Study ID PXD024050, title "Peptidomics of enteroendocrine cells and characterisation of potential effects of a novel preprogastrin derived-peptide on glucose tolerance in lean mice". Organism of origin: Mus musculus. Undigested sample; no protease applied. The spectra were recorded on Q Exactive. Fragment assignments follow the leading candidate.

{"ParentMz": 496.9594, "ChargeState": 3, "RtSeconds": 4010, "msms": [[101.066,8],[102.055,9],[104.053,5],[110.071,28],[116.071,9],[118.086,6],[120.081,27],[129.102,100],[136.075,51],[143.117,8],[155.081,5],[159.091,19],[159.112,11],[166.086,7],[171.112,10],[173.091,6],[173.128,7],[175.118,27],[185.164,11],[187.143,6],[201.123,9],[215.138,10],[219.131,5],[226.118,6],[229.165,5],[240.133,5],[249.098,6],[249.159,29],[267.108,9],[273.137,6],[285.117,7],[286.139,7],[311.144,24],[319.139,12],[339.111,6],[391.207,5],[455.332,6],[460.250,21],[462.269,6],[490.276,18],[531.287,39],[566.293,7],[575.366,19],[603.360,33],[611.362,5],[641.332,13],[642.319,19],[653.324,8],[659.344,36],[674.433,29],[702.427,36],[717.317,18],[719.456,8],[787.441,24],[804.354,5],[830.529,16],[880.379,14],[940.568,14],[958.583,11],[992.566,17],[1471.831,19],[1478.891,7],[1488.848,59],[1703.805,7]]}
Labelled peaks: imm Y = 136.075, y(1) = 175.118, int GLD = 286.139, y(4) = 460.250, b(4) = 490.276, y(5) = 531.287, a(5) = 575.366, b(5) = 603.360, y(6)-H2O = 641.332, y(6)-NH3 = 642.319, y(6) = 659.344, a(6) = 674.433, b(6) = 702.427, y(7) = 787.441, b(7) = 830.529, b(8)-H2O = 940.568, b(8) = 958.583
Ranked matches:
- RYIGIVKQAGLDR (near certain, 99%)
Elemental formula: C66H113N21O18; Calculated mass: 1487.8572 Da; Share of listed intensity explained: 40%; Cleavages seen: 7 of 12; Observed mass: 1487.856 Da; Residues whose order the peaks leave open: R1-G4, G10-D12